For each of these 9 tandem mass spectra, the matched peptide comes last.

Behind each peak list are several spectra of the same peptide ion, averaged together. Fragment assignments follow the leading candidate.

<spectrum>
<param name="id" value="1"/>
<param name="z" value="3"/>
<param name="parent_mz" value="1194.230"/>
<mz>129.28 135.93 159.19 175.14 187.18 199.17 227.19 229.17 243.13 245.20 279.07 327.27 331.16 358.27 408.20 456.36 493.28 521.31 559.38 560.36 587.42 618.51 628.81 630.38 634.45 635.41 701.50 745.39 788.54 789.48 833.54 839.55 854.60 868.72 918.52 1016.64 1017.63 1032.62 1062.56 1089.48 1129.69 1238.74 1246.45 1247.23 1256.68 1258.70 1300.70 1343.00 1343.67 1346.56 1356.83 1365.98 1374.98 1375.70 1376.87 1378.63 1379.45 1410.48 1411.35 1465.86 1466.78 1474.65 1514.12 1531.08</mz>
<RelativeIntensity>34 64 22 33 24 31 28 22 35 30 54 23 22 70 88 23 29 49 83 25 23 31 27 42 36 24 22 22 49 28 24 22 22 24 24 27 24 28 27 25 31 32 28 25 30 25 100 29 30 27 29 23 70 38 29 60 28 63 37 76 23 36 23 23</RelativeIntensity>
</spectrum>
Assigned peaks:
175.14,y1 +R
559.38,y5
630.38,y6 +A
701.50,y7 +A
788.54,y8 +S
1016.64,y10 +VE
1129.69,y11 +L
1258.70,y12 +E
1346.56,y26^2
1374.98,y27^2 +G
1410.48,y28^2 +A
1474.65,y29^2 +Q
1531.08,y30^2 +L
279.07,b2 +YD
408.20,b3 +E
521.31,b4 +L
634.45,b5 +L
833.54,b7 +QA
745.39,b6-NH3
1089.48,b10-NH3
493.28,a4
560.36,y5 iso1
789.48,y8 iso1
Putative IDs:
1. YDELLQAGTDFAALVAAHDSSM[Oxidation]ELVESAAPASER 90%
Calculated mass: 3579.6675 Da; Residues the ladder does not order: Y1-D2, T9-M22, V25-E26, P30-E33

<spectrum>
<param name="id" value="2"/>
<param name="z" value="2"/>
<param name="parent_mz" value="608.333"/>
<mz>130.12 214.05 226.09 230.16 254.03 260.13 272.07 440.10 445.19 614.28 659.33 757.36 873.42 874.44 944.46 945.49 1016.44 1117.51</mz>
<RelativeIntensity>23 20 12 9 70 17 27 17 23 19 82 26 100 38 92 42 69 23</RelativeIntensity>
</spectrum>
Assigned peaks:
260.13,y2 +IK
659.33,y7
873.42,y9 +DV
944.46,y10 +A
272.07,b3 +VTA
757.36,b8
130.12,y1-NH3
254.03,b3-H2O
440.10,b5-H2O
874.44,y9 iso1
945.49,y10 iso1
Putative IDs:
1. VTAADVEAAAGIK 90%
Calculated mass: 1214.6507 Da; Residues the ladder does not order: V1-A3, D5-V6, E7-A8, A9-G11, I12-K13

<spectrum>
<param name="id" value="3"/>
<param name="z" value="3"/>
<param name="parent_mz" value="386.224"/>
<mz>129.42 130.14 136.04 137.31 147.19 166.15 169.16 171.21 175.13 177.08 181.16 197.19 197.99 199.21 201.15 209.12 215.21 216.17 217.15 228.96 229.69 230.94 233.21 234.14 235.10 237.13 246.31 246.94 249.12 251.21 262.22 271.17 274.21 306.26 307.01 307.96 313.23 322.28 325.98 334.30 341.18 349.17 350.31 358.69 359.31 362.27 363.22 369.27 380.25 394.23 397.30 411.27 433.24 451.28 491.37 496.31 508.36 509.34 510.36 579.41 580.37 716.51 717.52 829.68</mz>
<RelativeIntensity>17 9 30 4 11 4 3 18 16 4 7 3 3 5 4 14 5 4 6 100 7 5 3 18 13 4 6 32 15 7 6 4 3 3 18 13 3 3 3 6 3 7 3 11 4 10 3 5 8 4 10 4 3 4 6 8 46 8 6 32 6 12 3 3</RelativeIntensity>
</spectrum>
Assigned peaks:
175.13,y1 +R
274.21,y2 +V
411.27,y3 +H
508.36,y4 +P
579.41,y5 +A
716.51,y6 +H
358.69,y6^2
829.68,y7 +L
199.21,b2 +VV
181.16,b2-H2O
171.21,a2
509.34,y4 iso1
580.37,y5 iso1
717.52,y6 iso1
Putative IDs:
1. VVELHAPHVR 99%
Calculated mass: 1155.6513 Da; Residues the ladder does not order: none

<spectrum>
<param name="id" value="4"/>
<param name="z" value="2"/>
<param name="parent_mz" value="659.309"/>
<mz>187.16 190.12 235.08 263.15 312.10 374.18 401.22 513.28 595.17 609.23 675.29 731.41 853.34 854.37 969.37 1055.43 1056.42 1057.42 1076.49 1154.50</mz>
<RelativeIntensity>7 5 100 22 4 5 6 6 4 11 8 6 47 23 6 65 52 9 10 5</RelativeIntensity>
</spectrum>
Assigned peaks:
609.23,y5
853.34,y7 +FP
1055.43,y9 +SD
1154.50,y10 +V
263.15,b2 +YV
595.17,b5-NH3
235.08,a2
854.37,y7 iso1
1056.42,y9 iso1
Putative IDs:
1. YVSDFPVYDGR 90%
Calculated mass: 1316.6037 Da; Residues the ladder does not order: S3-D4, F5-P6, V7-R11

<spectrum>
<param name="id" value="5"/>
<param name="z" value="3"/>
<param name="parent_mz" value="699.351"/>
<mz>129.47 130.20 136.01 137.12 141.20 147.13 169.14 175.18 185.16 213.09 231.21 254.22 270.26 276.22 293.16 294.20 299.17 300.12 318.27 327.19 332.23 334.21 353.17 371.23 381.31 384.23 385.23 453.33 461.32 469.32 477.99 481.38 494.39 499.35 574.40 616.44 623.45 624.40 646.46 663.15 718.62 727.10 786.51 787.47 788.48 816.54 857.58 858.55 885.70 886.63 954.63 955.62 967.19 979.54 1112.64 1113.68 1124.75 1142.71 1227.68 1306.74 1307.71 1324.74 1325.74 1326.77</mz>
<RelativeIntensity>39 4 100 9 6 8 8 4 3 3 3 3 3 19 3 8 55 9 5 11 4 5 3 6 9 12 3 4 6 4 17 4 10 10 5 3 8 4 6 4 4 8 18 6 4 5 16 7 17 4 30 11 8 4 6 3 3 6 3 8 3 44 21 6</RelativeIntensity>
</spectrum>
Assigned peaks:
147.13,y1 +K
294.20,y2 +F
381.31,y3 +S
494.39,y4 +L
623.45,y5 +E
786.51,y6 +Y
857.58,y7 +A
954.63,y8 +P
477.99,y8^2
1112.64,y10 +GT
1227.68,y11 +D
1324.74,y12 +P
663.15,y12^2
727.10,y13^2 +K
885.70,y16^2 +GLF
327.19,b2 +YY
384.23,b3 +G
1142.71,b10
130.20,y1-NH3
276.22,y2-H2O
1306.74,y12-H2O
299.17,a2
616.44,a5
136.01,immonium Y
385.23,b3 iso1
624.40,y5 iso1
787.47,y6 iso1
955.62,y8 iso1
1113.68,y10 iso1
1325.74,y12 iso1
Putative IDs:
1. YYGLFKPDGTPAYELSFK 99%
Calculated mass: 2095.0302 Da; Residues the ladder does not order: L4-F5, G9-T10

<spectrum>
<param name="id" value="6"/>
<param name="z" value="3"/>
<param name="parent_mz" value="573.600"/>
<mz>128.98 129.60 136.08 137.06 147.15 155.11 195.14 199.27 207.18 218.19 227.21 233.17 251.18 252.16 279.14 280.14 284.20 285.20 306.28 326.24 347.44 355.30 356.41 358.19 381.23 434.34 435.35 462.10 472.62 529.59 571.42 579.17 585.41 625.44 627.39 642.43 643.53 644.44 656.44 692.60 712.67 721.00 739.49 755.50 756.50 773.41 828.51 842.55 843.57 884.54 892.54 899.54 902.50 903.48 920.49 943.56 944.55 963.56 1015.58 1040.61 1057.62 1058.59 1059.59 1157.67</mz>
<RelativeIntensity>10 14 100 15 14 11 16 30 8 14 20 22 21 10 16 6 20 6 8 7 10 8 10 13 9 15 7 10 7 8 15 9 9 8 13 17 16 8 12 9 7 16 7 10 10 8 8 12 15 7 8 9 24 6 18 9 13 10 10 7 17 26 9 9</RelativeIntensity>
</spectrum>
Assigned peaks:
147.15,y1 +K
218.19,y2 +A
434.34,y4 +SE
571.42,y5 +H
642.43,y6 +A
755.50,y7 +L
842.55,y8 +S
943.56,y9 +T
472.62,y9^2
1058.59,y10 +N[Deamidated]
1157.67,y11 +V
692.60,y13^2 +PE
721.00,y14^2 +G
279.14,b2 +YD
625.44,y6-NH3
1040.61,y10-H2O
251.18,a2
136.08,immonium Y
1059.59,y10 iso1
Putative IDs:
1. YDGPEVN[Deamidated]TSLAHSEAK 99%
Calculated mass: 1717.7795 Da; Residues the ladder does not order: Y1-D2, P4-E5, S13-E14

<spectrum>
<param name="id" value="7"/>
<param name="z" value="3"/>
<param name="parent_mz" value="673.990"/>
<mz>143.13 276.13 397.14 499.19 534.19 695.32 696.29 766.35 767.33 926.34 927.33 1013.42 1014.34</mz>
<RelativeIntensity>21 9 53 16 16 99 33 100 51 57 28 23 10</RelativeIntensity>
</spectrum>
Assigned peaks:
397.14,y3 +YSK
695.32,y6 +GLQ
766.35,y7 +A
926.34,y8 +C[Carbamidomethyl]
1013.42,y9 +S
276.13,b5^2
534.19,b5-NH3
499.19,y9-NH3^2 or b14^3
696.29,y6 iso1
767.33,y7 iso1
927.33,y8 iso1
1014.34,y9 iso1
Putative IDs:
1. VTHVNLNDNSC[Carbamidomethyl]AGLQYSK 90%
Calculated mass: 2018.9480 Da; Residues the ladder does not order: V1-N5, L6-N9, G13-Q15, Y16-K18

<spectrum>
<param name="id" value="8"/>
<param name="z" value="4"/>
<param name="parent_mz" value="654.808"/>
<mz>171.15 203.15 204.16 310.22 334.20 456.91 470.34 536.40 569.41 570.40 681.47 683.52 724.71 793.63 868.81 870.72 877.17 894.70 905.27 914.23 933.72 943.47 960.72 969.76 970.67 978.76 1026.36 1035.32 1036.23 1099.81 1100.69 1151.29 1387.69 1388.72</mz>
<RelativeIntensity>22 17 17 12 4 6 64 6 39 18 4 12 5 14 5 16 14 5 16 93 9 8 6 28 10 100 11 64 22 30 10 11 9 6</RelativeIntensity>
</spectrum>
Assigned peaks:
470.34,y4
569.41,y5 +V
456.91,y8^2 +TEL
724.71,y12^2
870.72,y14^2 +EY
914.23,y15^2 +S
978.76,y16^2 +E
1035.32,y17^2 +I
1099.81,y18^2 +E
905.27,y15-H2O^2
969.76,y16-H2O^2
203.15,b2-H2O
1026.36,y17-H2O^2 or y17-NH3^2
570.40,y5 iso1
Putative IDs:
1. YGPTEIESEYRYDTTELVHEGK 90%
Calculated mass: 2615.2027 Da; Residues the ladder does not order: Y1-T4, E9-Y10, R11-T14, T15-L17, H19-K22

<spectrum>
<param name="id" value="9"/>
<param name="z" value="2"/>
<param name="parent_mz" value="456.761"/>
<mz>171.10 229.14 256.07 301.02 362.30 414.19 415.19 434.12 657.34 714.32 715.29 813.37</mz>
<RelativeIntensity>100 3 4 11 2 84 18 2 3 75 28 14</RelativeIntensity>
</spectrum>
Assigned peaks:
414.19,y4
657.34,y6 +QD
714.32,y7 +G
813.37,y8 +V
256.07,b3 +VVG
229.14,y2-NH3
171.10,a2
415.19,y4 iso1
715.29,y7 iso1
Putative IDs:
1. VVGQDPAVK 99%
Calculated mass: 911.5076 Da; Residues the ladder does not order: Q4-D5, P6-K9

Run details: The material is from Zea mays. Fragmentation used: HCD. Expect fragment mass errors of up to 0.5 m/z.